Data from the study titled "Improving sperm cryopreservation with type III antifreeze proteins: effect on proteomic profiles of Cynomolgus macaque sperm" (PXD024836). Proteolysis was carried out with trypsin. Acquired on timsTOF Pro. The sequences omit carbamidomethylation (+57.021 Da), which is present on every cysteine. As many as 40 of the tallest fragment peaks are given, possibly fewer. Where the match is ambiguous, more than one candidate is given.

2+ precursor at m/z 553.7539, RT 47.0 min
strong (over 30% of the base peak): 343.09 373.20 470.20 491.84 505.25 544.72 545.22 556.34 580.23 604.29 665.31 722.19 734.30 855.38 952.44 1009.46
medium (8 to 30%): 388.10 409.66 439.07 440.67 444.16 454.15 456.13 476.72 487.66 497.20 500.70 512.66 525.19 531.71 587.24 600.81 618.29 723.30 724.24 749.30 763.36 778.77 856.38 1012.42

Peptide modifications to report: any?
The answer is no.

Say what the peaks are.
y3 (373.20); y8^2 (476.72); b6 (587.24); y5-18 (665.31); b7 (734.30); y7 (855.38); y8 (952.44); y9 (1009.46)

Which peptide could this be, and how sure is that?
PGPGDYFPEK, confident, 99%

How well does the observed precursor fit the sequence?
theoretical_mz=553.7613; error=-13.3 ppm.

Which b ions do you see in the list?
b6 and b7.

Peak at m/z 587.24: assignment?
The signal at m/z 587.24 is annotated b6: the first 6 residues (PGPGDY), charge 1+.

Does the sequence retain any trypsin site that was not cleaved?
No.